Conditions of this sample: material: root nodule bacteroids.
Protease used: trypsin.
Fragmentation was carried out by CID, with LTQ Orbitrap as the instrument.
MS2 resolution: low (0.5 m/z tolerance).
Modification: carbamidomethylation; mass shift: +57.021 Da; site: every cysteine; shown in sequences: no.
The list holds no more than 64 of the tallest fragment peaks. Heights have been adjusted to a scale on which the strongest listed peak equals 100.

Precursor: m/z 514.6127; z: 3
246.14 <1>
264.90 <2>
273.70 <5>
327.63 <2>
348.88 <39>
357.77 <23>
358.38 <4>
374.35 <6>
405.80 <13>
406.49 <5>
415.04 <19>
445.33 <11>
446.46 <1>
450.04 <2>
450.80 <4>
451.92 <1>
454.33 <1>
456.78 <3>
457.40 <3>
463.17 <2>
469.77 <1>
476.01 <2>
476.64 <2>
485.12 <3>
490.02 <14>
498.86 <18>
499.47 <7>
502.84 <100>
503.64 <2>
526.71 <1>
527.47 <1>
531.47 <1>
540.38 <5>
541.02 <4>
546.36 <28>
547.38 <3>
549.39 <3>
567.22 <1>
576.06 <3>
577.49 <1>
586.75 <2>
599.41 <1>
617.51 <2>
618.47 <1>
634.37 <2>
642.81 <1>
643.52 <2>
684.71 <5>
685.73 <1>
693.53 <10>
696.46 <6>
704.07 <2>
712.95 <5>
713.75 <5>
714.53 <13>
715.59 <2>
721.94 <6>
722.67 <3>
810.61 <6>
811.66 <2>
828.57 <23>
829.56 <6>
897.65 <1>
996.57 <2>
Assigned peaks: 374.35 [y3]; 445.33 [y4]; 546.36 [y5]; 617.51 [y6]; 714.53 [y7]; 357.77 [y7^2+]; 693.53 [y12^2+]; 721.94 [y13^2+]; 828.57 [b7]; 415.04 [b7^2+]; 498.86 [b9^2+]; 549.39 [b10^2+]; 348.88 [y7-18^2+]; 810.61 [b7-18]; 405.80 [b7-18^2+]; 490.02 [b9-18^2+]; 540.38 [b10-18^2+]; 446.46 [y4 iso1]; 547.38 [y5 iso1]; 715.59 [y7 iso1]; 811.66 [b7-18 iso1]
First choice: VGTLRWDPATAQAR
Reliability: secure, 99%
Not ruled out: n/a
PTMs: none | Elemental formula: C67H108N22O20 | Theoretical neutral mass: 1540.8110 Da | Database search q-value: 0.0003 | Order not fixed by the main ion series: T3-D7, Q12-R14